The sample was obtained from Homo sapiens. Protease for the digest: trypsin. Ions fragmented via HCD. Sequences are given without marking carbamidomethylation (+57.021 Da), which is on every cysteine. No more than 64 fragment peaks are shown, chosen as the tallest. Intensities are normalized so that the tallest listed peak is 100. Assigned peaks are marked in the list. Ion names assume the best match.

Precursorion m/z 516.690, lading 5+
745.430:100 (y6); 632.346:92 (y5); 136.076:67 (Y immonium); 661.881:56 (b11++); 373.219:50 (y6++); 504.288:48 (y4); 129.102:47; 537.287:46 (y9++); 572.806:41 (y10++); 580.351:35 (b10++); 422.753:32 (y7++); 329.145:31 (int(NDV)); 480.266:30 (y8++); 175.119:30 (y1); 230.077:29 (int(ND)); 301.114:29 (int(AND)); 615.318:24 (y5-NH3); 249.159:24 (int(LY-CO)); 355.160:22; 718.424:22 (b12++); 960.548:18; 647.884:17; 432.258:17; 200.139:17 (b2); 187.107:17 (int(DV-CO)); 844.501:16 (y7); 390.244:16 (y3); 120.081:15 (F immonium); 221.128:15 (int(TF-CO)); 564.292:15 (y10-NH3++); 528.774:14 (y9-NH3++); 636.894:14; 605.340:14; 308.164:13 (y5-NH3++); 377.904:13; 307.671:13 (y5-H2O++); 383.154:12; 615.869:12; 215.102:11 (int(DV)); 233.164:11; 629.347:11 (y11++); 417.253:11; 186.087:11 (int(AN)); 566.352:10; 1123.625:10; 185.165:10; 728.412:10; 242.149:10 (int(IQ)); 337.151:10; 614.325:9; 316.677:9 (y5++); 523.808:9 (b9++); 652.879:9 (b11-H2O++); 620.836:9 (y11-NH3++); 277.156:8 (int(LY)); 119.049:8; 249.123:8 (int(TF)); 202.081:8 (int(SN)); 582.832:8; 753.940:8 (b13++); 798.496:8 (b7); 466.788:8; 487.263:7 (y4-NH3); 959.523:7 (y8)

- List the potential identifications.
  AKSNRKLTFLYLANDVIQNSKR
Assignment confidence: 0.90

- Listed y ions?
  y1, y3, y4, y5, y6, y7, y8, y9, y10 and y11.

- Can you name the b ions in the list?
  b2, b7, b9, b10, b11, b12 and b13.

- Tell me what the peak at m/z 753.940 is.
  m/z 753.940 represents b13++, namely the first 13 residues (AKSNRKLTFLYLA), charge 2+.